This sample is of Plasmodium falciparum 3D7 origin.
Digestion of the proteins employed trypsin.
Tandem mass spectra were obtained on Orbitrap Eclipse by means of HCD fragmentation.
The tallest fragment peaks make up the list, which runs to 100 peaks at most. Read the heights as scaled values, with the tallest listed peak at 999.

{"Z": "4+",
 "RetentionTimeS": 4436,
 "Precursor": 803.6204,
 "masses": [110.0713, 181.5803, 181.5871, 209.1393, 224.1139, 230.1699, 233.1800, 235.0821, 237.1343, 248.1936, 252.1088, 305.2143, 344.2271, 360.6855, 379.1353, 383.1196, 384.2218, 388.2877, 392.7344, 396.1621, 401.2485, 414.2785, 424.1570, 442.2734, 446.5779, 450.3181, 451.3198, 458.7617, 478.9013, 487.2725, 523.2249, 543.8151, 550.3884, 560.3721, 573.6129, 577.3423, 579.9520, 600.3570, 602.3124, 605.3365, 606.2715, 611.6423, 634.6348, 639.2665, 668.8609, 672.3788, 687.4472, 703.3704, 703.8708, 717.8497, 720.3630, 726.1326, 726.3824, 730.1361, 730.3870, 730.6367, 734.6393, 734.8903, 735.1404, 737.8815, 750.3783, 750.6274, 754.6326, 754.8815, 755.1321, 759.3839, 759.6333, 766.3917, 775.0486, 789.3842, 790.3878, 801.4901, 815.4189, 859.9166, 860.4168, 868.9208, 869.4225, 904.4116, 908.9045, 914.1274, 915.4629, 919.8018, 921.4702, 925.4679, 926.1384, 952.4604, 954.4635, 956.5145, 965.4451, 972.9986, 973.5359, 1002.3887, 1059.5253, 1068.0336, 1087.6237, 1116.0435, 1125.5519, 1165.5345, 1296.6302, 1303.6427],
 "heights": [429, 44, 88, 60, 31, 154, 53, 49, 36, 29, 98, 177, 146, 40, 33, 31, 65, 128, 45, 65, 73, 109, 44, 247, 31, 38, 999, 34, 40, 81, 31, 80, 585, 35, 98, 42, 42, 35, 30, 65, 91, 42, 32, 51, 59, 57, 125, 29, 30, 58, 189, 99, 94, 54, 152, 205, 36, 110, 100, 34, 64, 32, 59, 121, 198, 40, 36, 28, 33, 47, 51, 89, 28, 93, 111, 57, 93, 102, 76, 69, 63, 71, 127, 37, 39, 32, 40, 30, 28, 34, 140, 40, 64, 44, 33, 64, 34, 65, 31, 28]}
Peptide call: [+304.2071]-HYDS[+79.9663]DK[+304.2071]S[+79.9663]S[+79.9663]EDIIGDNHVK[+304.2071] - 0.99
Modifications: a TMTpro tag on the N-terminus, phosphorylation on S4, a TMTpro tag on K6, phosphorylation on S7, phosphorylation on S8 and a TMTpro tag on K18
Precursor mass error: +0.9 ppm
Explained intensity: 51%
Taxon: Plasmodium falciparum
Residues the ladder does not order: S4-D5, S7-D10
Interpreted peaks: 110.0713 [imm. H] | 209.1393 [HV-CO internal] | 224.1139 [NH-CO internal] | 237.1343 [HV internal] | 252.1088 [NH internal] | 305.2143 [tag ion] | 344.2271 [y3 2+] | 360.6855 [b3 2+] | 392.7344 [y4-NH3 2+] | 401.2485 [y4 2+] | 414.2785 [a1] | 424.1570 [GDNH internal] | 442.2734 [b1] | 451.3198 [y1] | 458.7617 [y5 2+] | 478.9013 [b6 3+] | 487.2725 [y6 2+] | 543.8151 [y7 2+] | 550.3884 [y2] | 577.3423 [a2] | 600.3570 [y8 2+] | 605.3365 [b2] | 668.8609 [b6-H3PO4 2+] | 687.4472 [y3] | 717.8497 [b6 2+] | 720.3630 [b3] | 789.3842 [b4-H3PO4] | 801.4901 [y4] | 904.4116 [b5-H3PO4] | 956.5145 [y6-NH3] | 973.5359 [y6] | 1002.3887 [b5]